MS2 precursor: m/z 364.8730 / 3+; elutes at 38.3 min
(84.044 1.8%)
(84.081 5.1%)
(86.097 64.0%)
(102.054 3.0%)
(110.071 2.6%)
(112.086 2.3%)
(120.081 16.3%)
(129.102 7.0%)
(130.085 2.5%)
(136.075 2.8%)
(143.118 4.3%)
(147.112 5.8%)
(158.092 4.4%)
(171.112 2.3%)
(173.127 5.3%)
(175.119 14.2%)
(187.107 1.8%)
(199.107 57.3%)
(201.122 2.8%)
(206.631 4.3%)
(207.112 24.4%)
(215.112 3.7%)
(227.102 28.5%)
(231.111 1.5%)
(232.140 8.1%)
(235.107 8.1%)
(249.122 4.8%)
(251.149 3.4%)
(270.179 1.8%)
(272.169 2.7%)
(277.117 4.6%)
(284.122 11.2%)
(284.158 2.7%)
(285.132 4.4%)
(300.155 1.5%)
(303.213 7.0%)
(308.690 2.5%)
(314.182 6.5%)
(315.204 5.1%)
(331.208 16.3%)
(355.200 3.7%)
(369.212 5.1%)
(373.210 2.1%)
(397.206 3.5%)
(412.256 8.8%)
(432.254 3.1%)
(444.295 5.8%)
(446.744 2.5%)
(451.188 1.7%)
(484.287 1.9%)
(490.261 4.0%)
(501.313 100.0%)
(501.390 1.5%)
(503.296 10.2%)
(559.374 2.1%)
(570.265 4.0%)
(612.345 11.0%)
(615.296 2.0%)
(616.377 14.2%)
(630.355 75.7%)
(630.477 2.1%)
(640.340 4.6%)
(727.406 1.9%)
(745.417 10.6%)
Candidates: {"LSFELAEKR": 0.99}
Modifications: none
Monoisotopic mass: 1091.5975 Da
Cleavages seen: 8 of 8
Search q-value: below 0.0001
Precursor neutral mass: 1091.597 Da
Residues the ladder does not order: none
Matched peaks:
(84.044 1.8%) imm E-H2O
(84.081 5.1%) imm K-NH3
(86.097 64.0%) imm L/I
(102.054 3.0%) imm E
(110.071 2.6%) none
(112.086 2.3%) imm R-NH3
(120.081 16.3%) imm F
(129.102 7.0%) none
(130.085 2.5%) none
(136.075 2.8%) none
(143.118 4.3%) none
(147.112 5.8%) none
(158.092 4.4%) y1-NH3
(171.112 2.3%) none
(173.127 5.3%) a2
(175.119 14.2%) y1
(187.107 1.8%) none
(199.107 57.3%) none
(201.122 2.8%) b2
(206.631 4.3%) none
(207.112 24.4%) none
(215.112 3.7%) none
(227.102 28.5%) none
(231.111 1.5%) none
(232.140 8.1%) none
(235.107 8.1%) none
(249.122 4.8%) none
(251.149 3.4%) none
(270.179 1.8%) none
(272.169 2.7%) none
(277.117 4.6%) none
(284.122 11.2%) none
(284.158 2.7%) none
(285.132 4.4%) none
(300.155 1.5%) none
(303.213 7.0%) y2
(308.690 2.5%) y5++
(314.182 6.5%) none
(315.204 5.1%) none
(331.208 16.3%) none
(355.200 3.7%) none
(369.212 5.1%) none
(373.210 2.1%) y6++
(397.206 3.5%) none
(412.256 8.8%) none
(432.254 3.1%) y3
(444.295 5.8%) none
(446.744 2.5%) y7++
(451.188 1.7%) none
(484.287 1.9%) none
(490.261 4.0%) y8++
(501.313 100.0%) none
(501.390 1.5%) none
(503.296 10.2%) y4
(559.374 2.1%) none
(570.265 4.0%) none
(612.345 11.0%) none
(615.296 2.0%) none
(616.377 14.2%) y5
(630.355 75.7%) none
(630.477 2.1%) none
(640.340 4.6%) none
(727.406 1.9%) y6-H2O
(745.417 10.6%) y6

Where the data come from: This sample is of Maribacter sp. MAR_2009_72 origin. Conditions of this sample: strain: MAR_2009_72 (DSM 29384); material: cells; medium: HaHa_100V with 0.3 g/L casamino acids; treatment: galactose; dose: 2 g/L; time: harvest at OD600 0.25. Protease used: trypsin. Instrument: Q Exactive HF, HCD.